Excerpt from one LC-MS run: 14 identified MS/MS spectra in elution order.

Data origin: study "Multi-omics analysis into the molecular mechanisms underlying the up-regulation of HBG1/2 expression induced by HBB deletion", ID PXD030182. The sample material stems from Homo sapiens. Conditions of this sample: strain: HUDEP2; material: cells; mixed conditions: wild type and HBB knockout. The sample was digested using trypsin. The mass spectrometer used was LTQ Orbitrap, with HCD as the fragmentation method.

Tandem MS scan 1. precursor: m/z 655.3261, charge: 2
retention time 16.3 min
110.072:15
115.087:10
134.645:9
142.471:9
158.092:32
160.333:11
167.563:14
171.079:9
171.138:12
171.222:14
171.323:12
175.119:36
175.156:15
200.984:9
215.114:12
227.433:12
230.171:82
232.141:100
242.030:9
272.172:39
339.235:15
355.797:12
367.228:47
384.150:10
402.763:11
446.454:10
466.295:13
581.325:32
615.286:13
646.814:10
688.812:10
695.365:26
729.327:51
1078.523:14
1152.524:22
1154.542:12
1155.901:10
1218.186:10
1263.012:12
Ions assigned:
175.119,y1+ +R
232.141,y2+ +G
615.286,y6+
729.327,y7+ +N
367.228,b1+ +(tmt)-H
466.295,b2+ +V
581.325,b3+ +D
695.365,b4+ +N
1078.523,b8+
158.092,y1-NH3+
215.114,y2-NH3+
339.235,a1+
646.814,parent-NH3++
384.150,int PNGD
110.072,H immonium
230.171,cleaved tag
Potential peptides:
1. (tmt)-HVDNPNGDGR | 0.99
Mods: a TMT 6/10/11-plex tag on the N-terminus
Error: +0.2 ppm

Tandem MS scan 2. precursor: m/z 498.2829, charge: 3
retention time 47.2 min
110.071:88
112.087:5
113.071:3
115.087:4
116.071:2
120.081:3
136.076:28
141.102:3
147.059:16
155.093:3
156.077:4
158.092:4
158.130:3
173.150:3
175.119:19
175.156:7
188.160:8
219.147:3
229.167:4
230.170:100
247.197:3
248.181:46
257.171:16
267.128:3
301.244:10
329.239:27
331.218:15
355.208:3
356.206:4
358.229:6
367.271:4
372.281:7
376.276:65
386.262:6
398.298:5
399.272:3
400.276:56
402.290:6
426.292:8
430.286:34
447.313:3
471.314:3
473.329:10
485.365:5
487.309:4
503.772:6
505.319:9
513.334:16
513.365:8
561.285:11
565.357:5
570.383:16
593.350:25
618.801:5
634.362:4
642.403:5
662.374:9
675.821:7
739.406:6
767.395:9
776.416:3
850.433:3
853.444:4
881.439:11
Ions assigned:
376.276,y1+ +K[+229.1629]
513.334,y2+ +H
257.171,y2++
331.218,b1+ +[+229.1629]-T
430.286,b2+ +V
593.350,b3+ +Y
767.395,b4+ +C[+71.0371]
881.439,b5+ +N
402.290,a2+
565.357,a3+
739.406,a4+
853.444,a5+
110.071,H immonium
136.076,Y immonium
230.170,cleaved tag
Potential peptides:
1. [+229.1629]-TVYC[+71.0371]NVHK[+229.1629] | 0.90

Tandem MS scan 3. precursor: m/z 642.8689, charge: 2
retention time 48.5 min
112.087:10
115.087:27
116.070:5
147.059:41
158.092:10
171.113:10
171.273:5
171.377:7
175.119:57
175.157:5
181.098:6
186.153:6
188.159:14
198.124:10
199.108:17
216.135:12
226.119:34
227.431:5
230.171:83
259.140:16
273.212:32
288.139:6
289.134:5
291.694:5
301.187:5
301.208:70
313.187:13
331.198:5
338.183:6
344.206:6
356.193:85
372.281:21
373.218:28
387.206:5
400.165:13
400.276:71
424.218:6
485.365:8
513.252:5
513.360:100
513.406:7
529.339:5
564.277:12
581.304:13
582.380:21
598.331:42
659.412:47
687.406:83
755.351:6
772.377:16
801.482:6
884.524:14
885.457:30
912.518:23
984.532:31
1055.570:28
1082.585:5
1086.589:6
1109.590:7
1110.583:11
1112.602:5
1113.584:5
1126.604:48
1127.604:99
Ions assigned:
175.119,y1+ +R
373.218,y3+ +PT
598.331,y5+ +PQ
772.377,y6+ +C[+71.0371]
885.457,y7+ +L
984.532,y8+ +V
301.208,b1+ +[+229.1629]-A
400.276,b2+ +V
513.360,b3+ +L
687.406,b4+ +C[+71.0371]
912.518,b6+ +PQ
158.092,y1-NH3+
259.140,y2-NH3+
356.193,y3-NH3+
581.304,y5-NH3+
755.351,y6-NH3+
273.212,a1+
372.281,a2+
485.365,a3+
659.412,a4+
884.524,a6+
171.113,int PT-CO
181.098,int PT-H2O
198.124,int PQ-CO
199.108,int PT
226.119,int PQ
288.139,int LC[+71.0371]
387.206,int VLC[+71.0371]
400.165,int C[+71.0371]PQ
424.218,int PQPT
513.252,int LC[+71.0371]PQ
112.087,R-NH3 immonium
230.171,cleaved tag
Potential peptides:
1. [+229.1629]-AVLC[+71.0371]PQPTR | 0.90

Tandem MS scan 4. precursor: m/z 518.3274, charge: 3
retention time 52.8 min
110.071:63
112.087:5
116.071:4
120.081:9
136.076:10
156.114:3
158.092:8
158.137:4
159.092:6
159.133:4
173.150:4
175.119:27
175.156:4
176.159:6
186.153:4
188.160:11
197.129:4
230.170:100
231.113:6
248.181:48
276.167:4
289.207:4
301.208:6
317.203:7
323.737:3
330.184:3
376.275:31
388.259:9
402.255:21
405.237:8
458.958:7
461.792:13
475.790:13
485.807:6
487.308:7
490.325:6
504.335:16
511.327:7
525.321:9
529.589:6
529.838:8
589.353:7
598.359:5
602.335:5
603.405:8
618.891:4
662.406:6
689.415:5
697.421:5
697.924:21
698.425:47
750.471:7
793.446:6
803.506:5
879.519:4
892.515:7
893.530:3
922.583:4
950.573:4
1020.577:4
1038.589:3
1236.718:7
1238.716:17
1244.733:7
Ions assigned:
376.275,y1+ +K(tmt)
504.335,y2+ +Q
603.405,y3+ +V
750.471,y4+ +F
879.519,y5+ +E
618.891,y6++ +K(tmt)
317.203,b1+ +(tmt)-S
803.506,b3+ +K(tmt)E
402.255,b3++
950.573,b4+ +F
475.790,b4++
525.321,b5++ +V
589.353,b6++ +Q
487.308,y2-NH3+
289.207,a1+
922.583,a4+
120.081,F immonium
230.170,cleaved tag
Potential peptides:
1. (tmt)-SK(tmt)EFVQK(tmt) | 0.99
Mods: a TMT 6/10/11-plex tag on the N-terminus, a TMT 6/10/11-plex tag on K2 and a TMT 6/10/11-plex tag on K7
Error: +0.7 ppm

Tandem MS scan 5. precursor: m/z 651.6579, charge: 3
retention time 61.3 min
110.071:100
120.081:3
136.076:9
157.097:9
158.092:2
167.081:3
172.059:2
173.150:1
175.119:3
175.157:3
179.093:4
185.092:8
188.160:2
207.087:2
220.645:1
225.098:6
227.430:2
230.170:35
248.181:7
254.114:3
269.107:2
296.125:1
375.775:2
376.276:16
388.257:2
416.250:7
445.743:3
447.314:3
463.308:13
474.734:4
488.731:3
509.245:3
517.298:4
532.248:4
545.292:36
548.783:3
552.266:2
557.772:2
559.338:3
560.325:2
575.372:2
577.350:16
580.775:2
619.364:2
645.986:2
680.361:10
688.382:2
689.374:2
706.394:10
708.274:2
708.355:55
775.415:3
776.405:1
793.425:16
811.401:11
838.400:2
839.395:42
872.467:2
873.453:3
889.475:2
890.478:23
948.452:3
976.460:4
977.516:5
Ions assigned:
376.276,y1+ +K(tmt)
463.308,y2+ +S
577.350,y3+ +N
706.394,y4+ +E
793.425,y5+ +S
890.478,y6+ +P
445.743,y6++
977.516,y7+ +S
416.250,b1+ +(tmt)-W
545.292,b2+ +E
708.355,b3+ +Y
839.395,b4+ +M
976.460,b5+ +H
488.731,b5++
532.248,b6++ +S
580.775,b7++ +P
559.338,y3-H2O+
560.325,y3-NH3+
688.382,y4-H2O+
689.374,y4-NH3+
775.415,y5-H2O+
776.405,y5-NH3+
872.467,y6-H2O+
873.453,y6-NH3+
548.783,y8-H2O++
388.257,a1+
517.298,a2+
680.361,a3+
811.401,a4+
645.986,parent-NH3+++
157.097,int SP-CO
167.081,int SP-H2O
185.092,int SP
207.087,int HS-H2O
225.098,int HS
269.107,int MH
110.071,H immonium
136.076,Y immonium
230.170,cleaved tag
Potential peptides:
1. (tmt)-WEYMHSPSENSK(tmt) | 0.99
Mods: a TMT 6/10/11-plex tag on the N-terminus and a TMT 6/10/11-plex tag on K12
Error: +0.8 ppm

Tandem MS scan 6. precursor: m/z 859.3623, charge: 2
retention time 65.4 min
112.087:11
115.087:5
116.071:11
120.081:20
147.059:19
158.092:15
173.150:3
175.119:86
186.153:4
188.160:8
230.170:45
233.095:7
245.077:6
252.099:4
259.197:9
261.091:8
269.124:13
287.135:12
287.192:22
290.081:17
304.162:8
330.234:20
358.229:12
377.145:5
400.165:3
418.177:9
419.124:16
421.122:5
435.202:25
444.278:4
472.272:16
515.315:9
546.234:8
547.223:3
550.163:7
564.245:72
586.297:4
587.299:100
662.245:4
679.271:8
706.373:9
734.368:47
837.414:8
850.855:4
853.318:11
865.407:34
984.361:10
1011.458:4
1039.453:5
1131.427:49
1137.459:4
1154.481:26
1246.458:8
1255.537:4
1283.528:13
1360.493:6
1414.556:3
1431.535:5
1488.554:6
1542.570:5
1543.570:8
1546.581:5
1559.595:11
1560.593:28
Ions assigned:
175.119,y1+ +R
304.162,y2+ +E
435.202,y3+ +M
564.245,y4+ +E
679.271,y5+ +D
853.318,y6+ +C[+71.0371]
984.361,y7+ +M
1131.427,y8+ +F
1246.458,y9+ +D
1360.493,y10+ +N
1431.535,y11+ +A
287.192,b1+ +[+229.1629]-G
358.229,b2+ +A
472.272,b3+ +N
587.299,b4+ +D
734.368,b5+ +F
865.407,b6+ +M
1039.453,b7+ +C[+71.0371]
1154.481,b8+ +D
1283.528,b9+ +E
1414.556,b10+ +M
158.092,y1-NH3+
287.135,y2-NH3+
418.177,y3-NH3+
546.234,y4-H2O+
547.223,y4-NH3+
662.245,y5-NH3+
1137.459,b8-NH3+
259.197,a1+
330.234,a2+
444.278,a3+
706.373,a5+
837.414,a6+
1011.458,a7+
1255.537,a9+
850.855,parent-NH3++
233.095,int EM-CO
245.077,int DE
261.091,int EM
290.081,int C[+71.0371]D
377.145,int NDF
419.124,int C[+71.0371]DE
421.122,int MC[+71.0371]D
550.163,int MC[+71.0371]DE
112.087,R-NH3 immonium
120.081,F immonium
230.170,cleaved tag
Potential peptides:
1. [+229.1629]-GANDFMC[+71.0371]DEMER | 0.90

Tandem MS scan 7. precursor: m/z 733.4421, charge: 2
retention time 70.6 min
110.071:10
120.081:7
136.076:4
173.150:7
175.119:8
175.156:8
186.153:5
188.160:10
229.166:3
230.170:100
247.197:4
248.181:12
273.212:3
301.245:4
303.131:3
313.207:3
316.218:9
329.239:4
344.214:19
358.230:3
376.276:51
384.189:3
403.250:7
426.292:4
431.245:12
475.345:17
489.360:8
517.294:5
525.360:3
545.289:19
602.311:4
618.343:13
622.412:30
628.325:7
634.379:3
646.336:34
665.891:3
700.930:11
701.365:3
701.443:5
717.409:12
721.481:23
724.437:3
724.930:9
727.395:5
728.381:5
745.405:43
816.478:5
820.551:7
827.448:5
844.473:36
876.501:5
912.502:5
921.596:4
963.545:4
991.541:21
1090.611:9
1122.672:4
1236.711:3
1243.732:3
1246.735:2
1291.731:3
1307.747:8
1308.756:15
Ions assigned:
376.276,y1+ +K(tmt)
475.345,y2+ +V
622.412,y3+ +F
721.481,y4+ +V
820.551,y5+ +V
921.596,y6+ +T
1122.672,y8+ +SN
344.214,b1+ +(tmt)-N
431.245,b2+ +S
545.289,b3+ +N
646.336,b4+ +T
745.405,b5+ +V
844.473,b6+ +V
991.541,b7+ +F
1090.611,b8+ +V
628.325,b4-H2O+
727.395,b5-H2O+
728.381,b5-NH3+
827.448,b6-NH3+
316.218,a1+
403.250,a2+
517.294,a3+
618.343,a4+
717.409,a5+
816.478,a6+
963.545,a7+
724.437,parent-H2O++
724.930,parent-NH3++
303.131,int SNT
120.081,F immonium
230.170,cleaved tag
Potential peptides:
1. (tmt)-NSNTVVFVK(tmt) | 0.99
Mods: a TMT 6/10/11-plex tag on the N-terminus and a TMT 6/10/11-plex tag on K9
Error: -0.7 ppm

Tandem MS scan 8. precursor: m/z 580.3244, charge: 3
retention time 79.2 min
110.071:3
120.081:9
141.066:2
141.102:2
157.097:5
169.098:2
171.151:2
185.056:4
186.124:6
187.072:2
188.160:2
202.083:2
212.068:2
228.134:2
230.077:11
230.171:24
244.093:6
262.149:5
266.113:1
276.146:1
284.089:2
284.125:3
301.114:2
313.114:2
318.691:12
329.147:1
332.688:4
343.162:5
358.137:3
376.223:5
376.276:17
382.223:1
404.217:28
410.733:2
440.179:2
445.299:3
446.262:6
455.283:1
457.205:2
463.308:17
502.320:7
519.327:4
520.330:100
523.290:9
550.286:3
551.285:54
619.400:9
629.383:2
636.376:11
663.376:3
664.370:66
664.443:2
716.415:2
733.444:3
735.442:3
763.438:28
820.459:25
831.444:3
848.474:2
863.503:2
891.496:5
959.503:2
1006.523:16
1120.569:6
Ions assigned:
376.276,y1+ +K[+229.1629]
463.308,y2+ +S
520.330,y3+ +G
619.400,y4+ +V
733.444,y5+ +N
848.474,y6+ +D
404.217,b1+ +[+229.1629]-C[+71.0371]
551.285,b2+ +F
664.370,b3+ +I
763.438,b4+ +V
820.459,b5+ +G
891.496,b6+ +A
1006.523,b7+ +D
1120.569,b8+ +N
445.299,y2-H2O+
502.320,y3-H2O+
716.415,y5-NH3+
831.444,y6-NH3+
959.503,y8-NH3+
376.223,a1+
523.290,a2+
636.376,a3+
735.442,a4+
863.503,a6+
157.097,int VG
187.072,int AD
202.083,int DN-CO
228.134,int VGA
230.077,int DN
244.093,int GAD
301.114,int ADN
329.147,int DNV
343.162,int VGAD
358.137,int GADN
120.081,F immonium
230.171,cleaved tag
Potential peptides:
1. [+229.1629]-C[+71.0371]FIVGADNVGSK[+229.1629] | 0.90

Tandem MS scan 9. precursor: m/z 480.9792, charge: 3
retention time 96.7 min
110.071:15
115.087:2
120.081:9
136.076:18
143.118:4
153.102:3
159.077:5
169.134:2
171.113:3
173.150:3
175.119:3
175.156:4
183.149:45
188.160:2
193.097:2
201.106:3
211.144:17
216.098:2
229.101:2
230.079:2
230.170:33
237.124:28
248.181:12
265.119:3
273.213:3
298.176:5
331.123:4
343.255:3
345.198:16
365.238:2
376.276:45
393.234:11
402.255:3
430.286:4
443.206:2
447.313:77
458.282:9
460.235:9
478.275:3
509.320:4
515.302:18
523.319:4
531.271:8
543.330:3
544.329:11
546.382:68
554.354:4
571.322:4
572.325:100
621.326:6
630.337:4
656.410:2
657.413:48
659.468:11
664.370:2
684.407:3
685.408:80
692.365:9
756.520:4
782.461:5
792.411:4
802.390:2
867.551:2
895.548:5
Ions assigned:
376.276,y1+ +K(tmt)
447.313,y2+ +A
546.382,y3+ +V
659.468,y4+ +I
756.520,y5+ +P
345.198,b1+ +(tmt)-D
458.282,b2+ +L
515.302,b3+ +G
572.325,b4+ +G
685.408,b5+ +L
782.461,b6+ +P
895.548,b7+ +I
430.286,a2+
544.329,a4+
657.413,a5+
867.551,a7+
143.118,int LG-CO
171.113,int LG
183.149,int LP-CO
211.144,int LP
230.170,cleaved tag
Potential peptides:
1. (tmt)-DLGGLPIVAK(tmt) | 0.99
Mods: a TMT 6/10/11-plex tag on the N-terminus and a TMT 6/10/11-plex tag on K10
Error: +2.8 ppm

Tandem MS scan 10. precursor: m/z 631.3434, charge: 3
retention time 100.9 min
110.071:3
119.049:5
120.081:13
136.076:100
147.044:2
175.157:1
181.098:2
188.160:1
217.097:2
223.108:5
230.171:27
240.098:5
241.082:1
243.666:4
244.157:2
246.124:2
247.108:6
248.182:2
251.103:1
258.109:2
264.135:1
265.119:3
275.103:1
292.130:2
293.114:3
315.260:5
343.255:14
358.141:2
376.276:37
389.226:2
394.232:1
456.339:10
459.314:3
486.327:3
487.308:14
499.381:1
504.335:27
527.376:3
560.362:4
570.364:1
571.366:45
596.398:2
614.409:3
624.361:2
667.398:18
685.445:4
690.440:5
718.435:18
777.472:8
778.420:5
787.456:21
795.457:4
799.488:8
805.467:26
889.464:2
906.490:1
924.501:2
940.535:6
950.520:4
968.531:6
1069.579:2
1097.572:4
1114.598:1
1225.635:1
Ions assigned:
376.276,y1+ +K(tmt)
504.335,y2+ +Q
667.398,y3+ +Y
795.457,y4+ +Q
924.501,y5+ +E
343.255,b1+ +(tmt)-L
456.339,b2+ +L
571.366,b3+ +D
718.435,b4+ +F
805.467,b5+ +S
968.531,b6+ +Y
1097.572,b7+ +E
1225.635,b8+ +Q
486.327,y2-H2O+
487.308,y2-NH3+
244.157,y2-NH3++
906.490,y5-H2O+
787.456,b5-H2O+
950.520,b6-H2O+
315.260,a1+
690.440,a4+
777.472,a5+
940.535,a6+
1069.579,a7+
223.108,int SY-CO
240.098,int EQ-H2O
251.103,int SY
258.109,int EQ
264.135,int QY-CO
265.119,int YE-CO
275.103,int YE-H2O
292.130,int QY
293.114,int YE
120.081,F immonium
136.076,Y immonium
230.171,cleaved tag
Potential peptides:
1. (tmt)-LLDFSYEQYQK(tmt) | 0.99
Mods: a TMT 6/10/11-plex tag on the N-terminus and a TMT 6/10/11-plex tag on K11
Error: -2.6 ppm

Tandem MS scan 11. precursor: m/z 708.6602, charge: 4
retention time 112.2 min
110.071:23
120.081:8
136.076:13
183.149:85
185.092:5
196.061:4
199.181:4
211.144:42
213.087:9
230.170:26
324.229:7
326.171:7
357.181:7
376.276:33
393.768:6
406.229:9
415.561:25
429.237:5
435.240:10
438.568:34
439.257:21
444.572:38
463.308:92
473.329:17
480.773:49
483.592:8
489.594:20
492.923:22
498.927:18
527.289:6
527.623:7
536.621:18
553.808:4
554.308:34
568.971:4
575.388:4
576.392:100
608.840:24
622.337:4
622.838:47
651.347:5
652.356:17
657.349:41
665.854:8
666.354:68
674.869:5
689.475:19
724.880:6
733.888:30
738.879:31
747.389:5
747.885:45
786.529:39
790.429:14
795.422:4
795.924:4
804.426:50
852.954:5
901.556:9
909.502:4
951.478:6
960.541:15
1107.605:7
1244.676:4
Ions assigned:
376.276,y1+ +K(tmt)
463.308,y2+ +S
576.392,y3+ +L
689.475,y4+ +I
786.529,y5+ +P
393.768,y5++
901.556,y6+ +D
960.541,b4+
480.773,b4++
1107.605,b5+ +F
554.308,b5++
1244.676,b6+ +H
622.838,b6++
415.561,b6+++
666.354,b7++ +S
444.572,b7+++
747.885,b8++ +Y
498.927,b8+++
804.426,b9++ +L
536.621,b9+++
852.954,b10++ +P
568.971,b10+++
909.502,b11++ +I
657.349,b7-H2O++
738.879,b8-H2O++
795.422,b9-H2O++
183.149,int LP-CO
185.092,int DP-CO
211.144,int LP
213.087,int DP
324.229,int LPI
326.171,int IDP
439.257,int PIID
110.071,H immonium
120.081,F immonium
136.076,Y immonium
230.170,cleaved tag
795.924,b9-H2O++ iso1
Potential peptides:
1. (tmt)-EK(tmt)EDFHSYLPIIDPILSK(tmt) | 0.99
Mods: a TMT 6/10/11-plex tag on the N-terminus, a TMT 6/10/11-plex tag on K2 and a TMT 6/10/11-plex tag on K18
Error: +1.0 ppm

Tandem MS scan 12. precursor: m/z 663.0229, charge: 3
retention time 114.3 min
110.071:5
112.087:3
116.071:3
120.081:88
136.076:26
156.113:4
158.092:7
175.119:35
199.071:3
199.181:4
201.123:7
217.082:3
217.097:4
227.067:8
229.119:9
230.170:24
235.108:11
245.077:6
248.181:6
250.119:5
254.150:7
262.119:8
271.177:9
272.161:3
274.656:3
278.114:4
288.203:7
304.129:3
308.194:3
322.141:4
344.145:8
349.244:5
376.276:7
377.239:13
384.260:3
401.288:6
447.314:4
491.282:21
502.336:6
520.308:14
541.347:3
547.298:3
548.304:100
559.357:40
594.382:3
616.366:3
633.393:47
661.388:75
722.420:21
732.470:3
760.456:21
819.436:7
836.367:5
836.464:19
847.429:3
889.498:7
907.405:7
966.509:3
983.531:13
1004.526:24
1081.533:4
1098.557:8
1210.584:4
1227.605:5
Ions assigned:
175.119,y1+ +R
288.203,y2+ +L
401.288,y3+ +L
502.336,y4+ +T
559.357,y5+ +G
722.420,y6+ +Y
836.464,y7+ +N
983.531,y8+ +F
1098.557,y9+ +D
1227.605,y10+ +E
377.239,b1+ +(tmt)-F
491.282,b2+ +N
548.304,b3+ +G
661.388,b4+ +I
760.456,b5+ +V
889.498,b6+ +E
1004.526,b7+ +D
158.092,y1-NH3+
271.177,y2-NH3+
384.260,y3-NH3+
541.347,y5-H2O+
819.436,y7-NH3+
966.509,y8-NH3+
1081.533,y9-NH3+
1210.584,y10-NH3+
349.244,a1+
520.308,a3+
633.393,a4+
201.123,int VE-CO
217.082,int ED-CO
227.067,int ED-H2O
229.119,int VE
245.077,int ED
250.119,int NY-CO
254.150,int GTL-H2O
262.119,int FN
272.161,int GTL
278.114,int NY
304.129,int YGT-H2O
322.141,int YGT
344.145,int VED
112.087,R-NH3 immonium
120.081,F immonium
136.076,Y immonium
230.170,cleaved tag
Potential peptides:
1. (tmt)-FNGIVEDFNYGTLLR | 0.99
Mods: a TMT 6/10/11-plex tag on the N-terminus
Error: +2.8 ppm

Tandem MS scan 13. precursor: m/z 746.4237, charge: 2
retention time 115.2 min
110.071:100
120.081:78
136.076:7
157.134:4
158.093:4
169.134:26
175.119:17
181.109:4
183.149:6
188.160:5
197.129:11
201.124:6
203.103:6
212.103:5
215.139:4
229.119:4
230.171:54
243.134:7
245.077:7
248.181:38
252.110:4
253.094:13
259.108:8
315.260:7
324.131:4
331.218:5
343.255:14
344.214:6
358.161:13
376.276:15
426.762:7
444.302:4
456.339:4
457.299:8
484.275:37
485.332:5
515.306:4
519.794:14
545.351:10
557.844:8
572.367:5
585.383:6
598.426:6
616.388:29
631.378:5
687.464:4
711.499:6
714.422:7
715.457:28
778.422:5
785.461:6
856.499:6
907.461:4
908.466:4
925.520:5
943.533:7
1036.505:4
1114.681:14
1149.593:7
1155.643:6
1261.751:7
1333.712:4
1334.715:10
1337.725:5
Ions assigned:
175.119,y1+ +R
778.422,y7+
907.461,y8+ +E
1036.505,y9+ +E
1149.593,y10+ +L
343.255,b1+ +(tmt)-L
456.339,b2+ +L
585.383,b3+ +E
714.422,b4+ +E
785.461,b5+ +A
856.499,b6+ +A
943.533,b7+ +S
158.093,y1-NH3+
925.520,b7-H2O+
315.260,a1+
120.081,F immonium
230.171,cleaved tag
908.466,y8+ iso1
Potential peptides:
1. (tmt)-LLEEAASLFNR | 0.99
Mods: a TMT 6/10/11-plex tag on the N-terminus
Error: +2.2 ppm

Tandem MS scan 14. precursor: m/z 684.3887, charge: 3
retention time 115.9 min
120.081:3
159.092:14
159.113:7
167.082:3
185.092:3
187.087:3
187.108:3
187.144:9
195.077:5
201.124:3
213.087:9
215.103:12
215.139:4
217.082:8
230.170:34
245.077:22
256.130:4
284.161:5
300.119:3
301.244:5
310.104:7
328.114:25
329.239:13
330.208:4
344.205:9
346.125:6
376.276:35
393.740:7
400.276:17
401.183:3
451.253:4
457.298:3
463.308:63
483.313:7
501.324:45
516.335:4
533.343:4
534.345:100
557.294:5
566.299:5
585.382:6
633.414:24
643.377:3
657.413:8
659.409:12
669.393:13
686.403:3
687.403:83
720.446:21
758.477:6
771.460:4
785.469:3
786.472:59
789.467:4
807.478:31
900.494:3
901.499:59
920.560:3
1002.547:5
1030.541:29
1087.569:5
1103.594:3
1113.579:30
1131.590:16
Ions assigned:
376.276,y1+ +K(tmt)
463.308,y2+ +S
534.345,y3+ +A
633.414,y4+ +V
720.446,y5+ +S
807.478,y6+ +S
920.560,y7+ +L
329.239,b1+ +(tmt)-V
400.276,b2+ +A
501.324,b3+ +T
687.403,b4+ +W
786.472,b5+ +V
901.499,b6+ +D
1030.541,b7+ +E
1131.590,b8+ +T
516.335,y3-H2O+
789.467,y6-H2O+
483.313,b3-H2O+
669.393,b4-H2O+
1113.579,b8-H2O+
301.244,a1+
659.409,a4+
758.477,a5+
1002.547,a7+
1103.594,a8+
159.113,int SV-CO
187.108,int SV
187.144,int TL-CO
201.124,int LS
215.103,int VD
215.139,int TL
217.082,int DE-CO
245.077,int DE
328.114,int DET-H2O
346.125,int DET
401.183,int WVD
159.092,W immonium
230.170,cleaved tag
Potential peptides:
1. (tmt)-VATWVDETLSSVASK(tmt) | 0.99
Mods: a TMT 6/10/11-plex tag on the N-terminus and a TMT 6/10/11-plex tag on K15
Error: +4.4 ppm